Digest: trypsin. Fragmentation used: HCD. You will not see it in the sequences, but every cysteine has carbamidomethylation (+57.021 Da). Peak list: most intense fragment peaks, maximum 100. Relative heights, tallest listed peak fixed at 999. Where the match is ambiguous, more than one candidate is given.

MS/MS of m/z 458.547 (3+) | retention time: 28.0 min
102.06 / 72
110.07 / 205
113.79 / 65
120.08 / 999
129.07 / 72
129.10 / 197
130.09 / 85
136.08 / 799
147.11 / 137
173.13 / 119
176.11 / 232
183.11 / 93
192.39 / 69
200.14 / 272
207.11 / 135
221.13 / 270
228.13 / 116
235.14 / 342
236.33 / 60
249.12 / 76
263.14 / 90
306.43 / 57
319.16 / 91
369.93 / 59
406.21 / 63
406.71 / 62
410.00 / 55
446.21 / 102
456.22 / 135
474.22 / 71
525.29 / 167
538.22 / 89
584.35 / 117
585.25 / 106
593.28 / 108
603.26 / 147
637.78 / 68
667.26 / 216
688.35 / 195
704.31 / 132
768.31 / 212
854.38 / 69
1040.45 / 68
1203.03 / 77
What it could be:
  VYAGENFHHGDK, near certain, 98%
Mods: none; Calculated mass: 1372.6160 Da; Matched intensity: 49%; Backbone bonds with an ion: 7 of 11; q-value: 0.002; Precursor neutral mass: 1372.619 Da; Termini: one end was not made by the enzyme
Fragment matches:
m/z 102.06: E immonium
m/z 110.07: H immonium
m/z 120.08: F immonium
m/z 129.07: internal AG
m/z 129.10: y1-H2O
m/z 130.09: y1-NH3
m/z 136.08: Y immonium
m/z 147.11: y1
m/z 235.14: a2
m/z 319.16: y3
m/z 456.22: y4
m/z 593.28: y5
m/z 637.78: y11²⁺
m/z 854.38: y7
m/z 1040.45: y9